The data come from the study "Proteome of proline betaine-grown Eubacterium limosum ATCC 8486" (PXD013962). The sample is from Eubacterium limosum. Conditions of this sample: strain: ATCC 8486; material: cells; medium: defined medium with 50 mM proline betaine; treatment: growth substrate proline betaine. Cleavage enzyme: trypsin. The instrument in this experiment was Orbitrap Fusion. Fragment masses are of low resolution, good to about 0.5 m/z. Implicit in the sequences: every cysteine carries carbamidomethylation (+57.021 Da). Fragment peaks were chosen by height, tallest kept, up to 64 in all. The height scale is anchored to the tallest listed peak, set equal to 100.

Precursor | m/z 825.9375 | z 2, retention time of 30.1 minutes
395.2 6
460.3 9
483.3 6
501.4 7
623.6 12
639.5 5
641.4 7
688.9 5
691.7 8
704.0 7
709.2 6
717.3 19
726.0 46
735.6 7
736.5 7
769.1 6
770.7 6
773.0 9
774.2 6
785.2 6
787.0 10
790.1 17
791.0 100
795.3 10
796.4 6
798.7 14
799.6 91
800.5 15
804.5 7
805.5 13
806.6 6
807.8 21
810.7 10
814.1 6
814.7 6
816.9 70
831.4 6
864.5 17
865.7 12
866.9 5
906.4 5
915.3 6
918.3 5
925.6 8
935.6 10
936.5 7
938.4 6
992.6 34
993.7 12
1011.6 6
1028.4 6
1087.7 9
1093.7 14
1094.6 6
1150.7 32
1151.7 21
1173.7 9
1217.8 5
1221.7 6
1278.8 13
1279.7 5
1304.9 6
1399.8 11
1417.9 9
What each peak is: 460.3 (y4); 623.6 (y5); 736.5 (y6); 864.5 (y7); 935.6 (y8); 992.6 (y9); 1093.7 (y10); 1150.7 (y11); 1221.7 (y12); 1278.8 (y13); 726.0 (y15(2+)); 501.4 (b6); 915.3 (b11); 1028.4 (b12); 1417.9 (b15); 483.3 (b6-18); 641.4 (b8-18); 1011.6 (b12-17); 1399.8 (b15-18); 816.9 (precursor-18(2+)); 865.7 (y7 isotope); 936.5 (y8 isotope); 993.7 (y9 isotope); 1094.6 (y10 isotope); 1151.7 (y11 isotope); 1279.7 (y13 isotope)
Possible peptides:
  SIGN[Deamidated]GAGTGAQLYLLSK (highly likely, 95%)
Precursor mass error: -1.2 ppm | Intensity explained: 44% | Bonds covered: 12 of 16 | Neutral mass: 1649.860 Da | Order taken from the database: S1-I2, G3-N4, S16-K17